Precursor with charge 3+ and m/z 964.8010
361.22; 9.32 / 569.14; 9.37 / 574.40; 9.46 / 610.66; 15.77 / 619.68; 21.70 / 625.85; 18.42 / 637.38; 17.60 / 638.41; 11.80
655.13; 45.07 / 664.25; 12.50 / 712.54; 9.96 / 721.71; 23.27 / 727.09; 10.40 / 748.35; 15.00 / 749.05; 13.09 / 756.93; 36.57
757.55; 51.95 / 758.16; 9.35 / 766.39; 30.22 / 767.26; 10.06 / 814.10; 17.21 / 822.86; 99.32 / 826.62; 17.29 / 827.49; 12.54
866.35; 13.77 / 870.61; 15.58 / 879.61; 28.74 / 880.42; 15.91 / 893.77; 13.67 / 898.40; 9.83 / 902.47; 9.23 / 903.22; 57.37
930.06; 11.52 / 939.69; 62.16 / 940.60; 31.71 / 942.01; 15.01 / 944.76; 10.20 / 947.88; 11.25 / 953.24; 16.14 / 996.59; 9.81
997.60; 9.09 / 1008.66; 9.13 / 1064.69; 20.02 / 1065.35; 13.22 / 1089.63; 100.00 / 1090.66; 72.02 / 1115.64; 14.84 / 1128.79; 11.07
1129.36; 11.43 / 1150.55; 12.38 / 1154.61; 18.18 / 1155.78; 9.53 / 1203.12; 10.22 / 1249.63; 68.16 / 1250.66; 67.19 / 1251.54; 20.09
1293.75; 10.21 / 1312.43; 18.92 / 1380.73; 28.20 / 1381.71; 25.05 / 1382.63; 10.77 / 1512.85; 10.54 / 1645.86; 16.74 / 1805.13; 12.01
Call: (+304.21)-FC(+57.02)TLLGGTTADAMC(+57.02)PILEFEADR
Probability correct: 0.99
Alternatives: -
Mass error: -0.6 ppm
Matched intensity: 52%
Source protein: V-type proton ATPase subunit d 1 (Atp6v0d1, P51863)
Protein positions: 196-218
Protein's organism: Mus musculus
Neutral mass: 2891.381 Da
Matched peaks:
361.22; 9.32 (y3) / 569.14; 9.37 (?) / 574.40; 9.46 (?) / 610.66; 15.77 (?) / 619.68; 21.70 (?) / 625.85; 18.42 (?) / 637.38; 17.60 (y5) / 638.41; 11.80 (?)
655.13; 45.07 (?) / 664.25; 12.50 (?) / 712.54; 9.96 (b11-H2O^2) / 721.71; 23.27 (b11^2) / 727.09; 10.40 (?) / 748.35; 15.00 (?) / 749.05; 13.09 (?) / 756.93; 36.57 (b12^2)
757.55; 51.95 (?) / 758.16; 9.35 (?) / 766.39; 30.22 (y6) / 767.26; 10.06 (y6 isotope) / 814.10; 17.21 (?) / 822.86; 99.32 (b13^2) / 826.62; 17.29 (b4) / 827.49; 12.54 (?)
866.35; 13.77 (?) / 870.61; 15.58 (?) / 879.61; 28.74 (y7) / 880.42; 15.91 (y7 isotope) / 893.77; 13.67 (?) / 898.40; 9.83 (?) / 902.47; 9.23 (b14^2) / 903.22; 57.37 (?)
930.06; 11.52 (?) / 939.69; 62.16 (b5) / 940.60; 31.71 (b5 isotope) / 942.01; 15.01 (b15-H2O^2) / 944.76; 10.20 (?) / 947.88; 11.25 (?) / 953.24; 16.14 (?) / 996.59; 9.81 (b6)
997.60; 9.09 (?) / 1008.66; 9.13 (?) / 1064.69; 20.02 (?) / 1065.35; 13.22 (?) / 1089.63; 100.00 (y9) / 1090.66; 72.02 (?) / 1115.64; 14.84 (?) / 1128.79; 11.07 (b18^2)
1129.36; 11.43 (?) / 1150.55; 12.38 (?) / 1154.61; 18.18 (b8) / 1155.78; 9.53 (b8 isotope) / 1203.12; 10.22 (?) / 1249.63; 68.16 (y10) / 1250.66; 67.19 (y10 isotope) / 1251.54; 20.09 (?)
1293.75; 10.21 (?) / 1312.43; 18.92 (?) / 1380.73; 28.20 (y11) / 1381.71; 25.05 (y11 isotope) / 1382.63; 10.77 (?) / 1512.85; 10.54 (b12) / 1645.86; 16.74 (?) / 1805.13; 12.01 (?)

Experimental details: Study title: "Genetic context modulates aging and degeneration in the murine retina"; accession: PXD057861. The biological source of the sample is Mus musculus. Sample details: material: retina; mixed conditions: nine mouse strains at 4, 12 and 18 months, both sexes, plus pooled carrier channel. Enzyme: trypsin. Spectra were acquired by CID fragmentation; the instrument was Orbitrap Eclipse. Expect fragment mass errors of up to 0.5 m/z.